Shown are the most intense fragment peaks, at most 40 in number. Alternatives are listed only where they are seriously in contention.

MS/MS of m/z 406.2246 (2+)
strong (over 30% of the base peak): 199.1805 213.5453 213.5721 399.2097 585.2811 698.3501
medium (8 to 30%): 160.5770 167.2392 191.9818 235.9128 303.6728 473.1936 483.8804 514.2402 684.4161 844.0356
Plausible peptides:
1. IIADHSR	0.99
Molecular formula: C34H58N12O11
Backbone bonds with an ion: 4 of 6
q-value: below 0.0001
Protein match: Alanine--tRNA ligase (alaS, P9WFW7)
Location: 281-287
Stretches of unproven order: H5-R7
Peak annotations: 585.2811 [y5], 399.2097 [y3], 199.1805 [a2], 698.3501 [y6], 514.2402 [y4]

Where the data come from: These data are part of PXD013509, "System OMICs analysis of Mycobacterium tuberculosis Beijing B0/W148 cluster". The sample under study is from Mycobacterium tuberculosis. Experimental condition: material: cells; medium: Middlebrook 7H9 with OADC; extract: whole-cell lysate, in-gel trypsin digest. Protein cleavage by trypsin. These spectra were measured on Q Exactive.